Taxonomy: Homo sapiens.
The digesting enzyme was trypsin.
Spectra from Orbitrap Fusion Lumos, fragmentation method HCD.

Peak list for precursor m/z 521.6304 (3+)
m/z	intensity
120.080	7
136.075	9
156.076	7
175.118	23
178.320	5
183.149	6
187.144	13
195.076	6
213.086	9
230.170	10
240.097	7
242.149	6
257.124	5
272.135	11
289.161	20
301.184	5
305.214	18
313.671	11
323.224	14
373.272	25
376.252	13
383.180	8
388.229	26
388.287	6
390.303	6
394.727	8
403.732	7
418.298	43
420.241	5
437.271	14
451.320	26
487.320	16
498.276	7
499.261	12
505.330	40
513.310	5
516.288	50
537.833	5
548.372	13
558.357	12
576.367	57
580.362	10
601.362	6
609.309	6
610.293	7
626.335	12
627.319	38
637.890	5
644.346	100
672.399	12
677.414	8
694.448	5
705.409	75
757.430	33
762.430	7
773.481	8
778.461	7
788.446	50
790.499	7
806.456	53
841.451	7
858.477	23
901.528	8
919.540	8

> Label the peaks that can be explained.
| m/z | ion |
|---|---|
| 175.12 | y1 +R |
| 289.16 | y2 +N |
| 388.23 | y3 +V |
| 516.29 | y4 +Q |
| 644.35 | y5 +Q |
| 757.43 | y6 +L |
| 858.48 | y7 +T |
| 418.30 | b1 +(tmtpro)-L |
| 505.33 | b2 +S |
| 576.37 | b3 +A |
| 705.41 | b4 +E |
| 806.46 | b5 +T |
| 919.54 | b6 +L |
| 272.14 | y2-NH3 |
| 498.28 | y4-H2O |
| 499.26 | y4-NH3 |
| 627.32 | y5-NH3 |
| 841.45 | y7-NH3 |
| 487.32 | b2-H2O |
| 558.36 | b3-H2O |
| 788.45 | b5-H2O |
| 901.53 | b6-H2O |
| 390.30 | a1 |
| 548.37 | a3 |
| 677.41 | a4 |
| 778.46 | a5 |
| 242.15 | LQ internal |
| 257.12 | QQ internal |
| 305.21 | tag ion |

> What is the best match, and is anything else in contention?
1. (tmtpro)-LSAETLQQVNR (prob. 99%)

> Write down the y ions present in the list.
y1, y2, y3, y4, y5, y6 and y7.